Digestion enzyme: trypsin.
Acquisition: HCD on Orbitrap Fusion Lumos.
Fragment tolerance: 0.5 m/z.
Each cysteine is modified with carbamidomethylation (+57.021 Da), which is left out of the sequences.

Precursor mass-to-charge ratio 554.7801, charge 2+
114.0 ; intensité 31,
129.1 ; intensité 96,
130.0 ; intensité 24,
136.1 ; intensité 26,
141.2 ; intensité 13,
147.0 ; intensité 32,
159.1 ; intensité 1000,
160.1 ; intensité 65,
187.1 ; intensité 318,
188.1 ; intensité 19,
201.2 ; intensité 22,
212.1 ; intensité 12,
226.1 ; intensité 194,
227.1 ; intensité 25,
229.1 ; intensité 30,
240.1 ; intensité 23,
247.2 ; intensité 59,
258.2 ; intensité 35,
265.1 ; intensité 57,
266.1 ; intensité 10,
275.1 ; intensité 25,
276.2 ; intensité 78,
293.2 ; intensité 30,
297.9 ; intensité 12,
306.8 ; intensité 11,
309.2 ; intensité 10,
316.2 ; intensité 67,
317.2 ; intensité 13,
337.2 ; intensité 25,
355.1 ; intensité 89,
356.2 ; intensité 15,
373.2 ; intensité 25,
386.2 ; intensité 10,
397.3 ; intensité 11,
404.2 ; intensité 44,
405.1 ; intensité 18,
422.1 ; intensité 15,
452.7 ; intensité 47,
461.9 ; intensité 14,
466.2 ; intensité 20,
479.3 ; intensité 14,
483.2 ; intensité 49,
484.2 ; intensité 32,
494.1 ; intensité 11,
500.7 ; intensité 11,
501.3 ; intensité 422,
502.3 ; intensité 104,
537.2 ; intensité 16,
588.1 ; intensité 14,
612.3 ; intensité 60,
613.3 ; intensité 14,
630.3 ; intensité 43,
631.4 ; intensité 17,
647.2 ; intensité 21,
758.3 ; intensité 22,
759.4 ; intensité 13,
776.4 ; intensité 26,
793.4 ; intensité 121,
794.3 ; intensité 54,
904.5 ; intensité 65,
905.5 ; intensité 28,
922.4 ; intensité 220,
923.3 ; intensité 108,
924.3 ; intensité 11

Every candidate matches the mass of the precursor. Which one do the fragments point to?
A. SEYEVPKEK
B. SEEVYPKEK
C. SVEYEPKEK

Answer: C (SVEYEPKEK). Matching b and y ions: 4 for A, 4 for B and 12 for C.

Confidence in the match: 0.99
Annotated peaks:
mz,ion
147.0,y1
276.2,y2
404.2,y3
501.3,y4
630.3,y5
793.4,y6
922.4,y7
187.1,b2
316.2,b3
129.1,y1-H2O
258.2,y2-H2O
483.2,y4-H2O
612.3,y5-H2O
776.4,y6-NH3
904.5,y7-H2O
159.1,a2
136.1,imm. Y
502.3,y4 13C
631.4,y5 13C
794.3,y6 13C
923.3,y7 13C